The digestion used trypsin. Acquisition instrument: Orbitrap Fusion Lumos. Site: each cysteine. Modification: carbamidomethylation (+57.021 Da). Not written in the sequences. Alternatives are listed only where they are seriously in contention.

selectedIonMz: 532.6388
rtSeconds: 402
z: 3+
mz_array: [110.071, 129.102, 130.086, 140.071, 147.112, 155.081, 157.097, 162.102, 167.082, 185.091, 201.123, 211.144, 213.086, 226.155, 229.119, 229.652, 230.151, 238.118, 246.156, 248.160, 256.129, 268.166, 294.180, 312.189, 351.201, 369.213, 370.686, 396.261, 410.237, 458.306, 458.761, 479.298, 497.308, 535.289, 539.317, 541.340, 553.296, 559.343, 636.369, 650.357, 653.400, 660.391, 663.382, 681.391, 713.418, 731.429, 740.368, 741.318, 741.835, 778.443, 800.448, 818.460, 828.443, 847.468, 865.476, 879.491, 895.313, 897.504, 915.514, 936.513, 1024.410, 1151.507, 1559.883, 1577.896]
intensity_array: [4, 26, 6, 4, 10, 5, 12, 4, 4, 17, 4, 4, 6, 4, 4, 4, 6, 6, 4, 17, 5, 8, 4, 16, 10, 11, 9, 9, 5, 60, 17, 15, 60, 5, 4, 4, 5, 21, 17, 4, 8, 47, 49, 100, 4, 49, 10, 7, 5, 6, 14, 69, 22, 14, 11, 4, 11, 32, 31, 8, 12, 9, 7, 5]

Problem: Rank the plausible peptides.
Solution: KPGLTPSPSATTPLTK - 0.99

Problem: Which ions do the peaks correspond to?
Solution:
y1-18	129.102
y1-17	130.086
y1	147.112
PG internal	155.081
PS-28 internal	157.097
PS-18 internal	167.082
PS internal	185.091
PL internal	211.144
b2	226.155
y4(2+)	229.652
y2-18	230.151
PSA-18 internal	238.118
y2	248.160
PSA internal	256.129
PGL internal	268.166
LTP-18 internal	294.180
LTP internal	312.189
PGLT internal	369.213
b4	396.261
b5-18	479.298
b5	497.308
PGLTPS internal	553.296
y5	559.343
a7	653.400
y6	660.391
b7-18	663.382
b7	681.391
y7-18	713.418
y7	731.429
b8	778.443
y8-18	800.448
y8	818.460
b9-18	847.468
b9	865.476
y9-18	897.504
y9	915.514
b10	936.513

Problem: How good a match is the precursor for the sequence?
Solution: m/z (calc) = 532.6383; error = +1.0 ppm.